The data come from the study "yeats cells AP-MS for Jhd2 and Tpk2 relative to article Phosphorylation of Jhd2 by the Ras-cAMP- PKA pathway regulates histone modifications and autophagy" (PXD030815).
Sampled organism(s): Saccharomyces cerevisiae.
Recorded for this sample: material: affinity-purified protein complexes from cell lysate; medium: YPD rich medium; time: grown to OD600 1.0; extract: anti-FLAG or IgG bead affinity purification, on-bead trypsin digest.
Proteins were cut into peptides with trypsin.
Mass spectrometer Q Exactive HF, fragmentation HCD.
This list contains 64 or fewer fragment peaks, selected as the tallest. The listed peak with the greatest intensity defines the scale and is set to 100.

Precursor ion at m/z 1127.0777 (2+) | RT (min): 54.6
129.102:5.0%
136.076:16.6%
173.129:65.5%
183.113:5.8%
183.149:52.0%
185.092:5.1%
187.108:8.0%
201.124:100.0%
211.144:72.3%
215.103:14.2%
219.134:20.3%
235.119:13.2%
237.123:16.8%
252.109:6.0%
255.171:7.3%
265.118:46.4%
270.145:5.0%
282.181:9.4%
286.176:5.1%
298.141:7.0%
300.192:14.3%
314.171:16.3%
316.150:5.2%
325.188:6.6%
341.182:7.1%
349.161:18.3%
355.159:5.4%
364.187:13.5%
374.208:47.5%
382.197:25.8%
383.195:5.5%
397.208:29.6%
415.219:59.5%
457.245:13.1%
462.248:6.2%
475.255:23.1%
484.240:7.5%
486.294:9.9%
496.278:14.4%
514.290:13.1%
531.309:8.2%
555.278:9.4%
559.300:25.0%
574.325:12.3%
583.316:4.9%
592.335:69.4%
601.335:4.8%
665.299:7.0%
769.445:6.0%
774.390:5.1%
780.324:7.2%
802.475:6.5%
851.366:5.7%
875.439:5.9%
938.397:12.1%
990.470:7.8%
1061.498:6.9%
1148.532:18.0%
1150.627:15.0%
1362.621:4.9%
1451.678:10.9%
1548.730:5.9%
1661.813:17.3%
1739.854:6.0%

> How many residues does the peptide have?
Length: 21 residues.

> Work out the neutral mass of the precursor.
Mass (neutral) 2252.141 Da, computed as (m/z − 1.00728) × 2.

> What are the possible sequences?
TVVDVSADTTNPHNPIPIYTV
Posterior probability: 0.99

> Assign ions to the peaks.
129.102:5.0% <none>
136.076:16.6% <Imm-Y>
173.129:65.5% <a2>
183.113:5.8% <b2-H2O>
183.149:52.0% <internal PI-CO>
185.092:5.1% <none>
187.108:8.0% <internal VS>
201.124:100.0% <b2>
211.144:72.3% <internal PI>
215.103:14.2% <internal VD>
219.134:20.3% <y2>
235.119:13.2% <internal PH>
237.123:16.8% <internal YT-CO>
252.109:6.0% <internal HN>
255.171:7.3% <none>
265.118:46.4% <internal YT>
270.145:5.0% <none>
282.181:9.4% <b3-H2O>
286.176:5.1% <none>
298.141:7.0% <none>
300.192:14.3% <b3>
314.171:16.3% <internal VVD>
316.150:5.2% <none>
325.188:6.6% <internal NPI>
341.182:7.1% <none>
349.161:18.3% <internal NPH>
355.159:5.4% <none>
364.187:13.5% <y3-H2O>
374.208:47.5% <internal PIY>
382.197:25.8% <y3>
383.195:5.5% <none>
397.208:29.6% <b4-H2O>
415.219:59.5% <b4>
457.245:13.1% <none>
462.248:6.2% <internal HNPI>
475.255:23.1% <internal PIYT>
484.240:7.5% <none>
486.294:9.9% <a5>
496.278:14.4% <b5-H2O>
514.290:13.1% <b5>
531.309:8.2% <none>
555.278:9.4% <none>
559.300:25.0% <internal PHNPI>
574.325:12.3% <y5-H2O>
583.316:4.9% <none>
592.335:69.4% <y5>
601.335:4.8% <none>
665.299:7.0% <none>
769.445:6.0% <none>
774.390:5.1% <none>
780.324:7.2% <none>
802.475:6.5% <y7>
851.366:5.7% <none>
875.439:5.9% <none>
938.397:12.1% <none>
990.470:7.8% <none>
1061.498:6.9% <none>
1148.532:18.0% <none>
1150.627:15.0% <y10>
1362.621:4.9% <none>
1451.678:10.9% <b14>
1548.730:5.9% <b15>
1661.813:17.3% <b16>
1739.854:6.0% <y16>

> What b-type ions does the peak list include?
b2, b3, b4, b5, b14, b15 and b16.